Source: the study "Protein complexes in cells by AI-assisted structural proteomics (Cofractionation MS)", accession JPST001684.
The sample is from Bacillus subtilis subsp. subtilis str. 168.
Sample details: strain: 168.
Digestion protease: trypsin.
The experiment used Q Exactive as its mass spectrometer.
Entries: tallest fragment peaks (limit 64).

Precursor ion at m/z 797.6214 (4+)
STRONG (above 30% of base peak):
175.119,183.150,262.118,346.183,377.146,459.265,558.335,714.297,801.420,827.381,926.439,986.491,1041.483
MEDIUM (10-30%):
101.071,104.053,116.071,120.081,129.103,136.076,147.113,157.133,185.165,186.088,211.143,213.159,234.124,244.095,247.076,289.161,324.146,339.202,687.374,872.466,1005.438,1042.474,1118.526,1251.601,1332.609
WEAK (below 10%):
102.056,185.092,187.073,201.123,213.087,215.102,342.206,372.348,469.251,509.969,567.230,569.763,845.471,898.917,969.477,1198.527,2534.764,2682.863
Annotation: 175.119 (y1 +R); 289.161 (y2 +N); 346.183 (y3 +G); 459.265 (y4 +I); 558.335 (y5 +V); 687.374 (y6 +E); 801.420 (y7 +N); 872.466 (y8 +A); 986.491 (y9 +N); 324.146 (b2 +WH); 567.230 (b4 +DQ); 714.297 (b5 +F); 827.381 (b6 +I); 926.439 (b7 +V); 1041.483 (b8 +D); 569.763 (b9++ +P); 1251.601 (b10 +I); 969.477 (y9-NH3); 183.150 (int. PI-CO); 185.092 (int. DP-CO); 185.165 (int. IV-CO); 186.088 (int. QG); 211.143 (int. PI); 213.087 (int. DP); 213.159 (int. IV); 215.102 (int. VD); 339.202 (int. PIQ); 101.071 (imm. Q); 102.056 (imm. E); 104.053 (imm. M); 120.081 (imm. F)
Sequence: WHDQFIVDPIQGGAGTSM(ox)NMNANEVIGNR
P(correct): 0.55
Alternatives: WHDQFIVDPIQGGAGTSMNM(ox)NANEVIGNR - 0.45
The fragments leave the site open.
Source protein: Aspartate ammonia-lyase (ansB, P26899) | Protein's organism: Bacillus subtilis | Precursor neutral mass: 3186.456 Da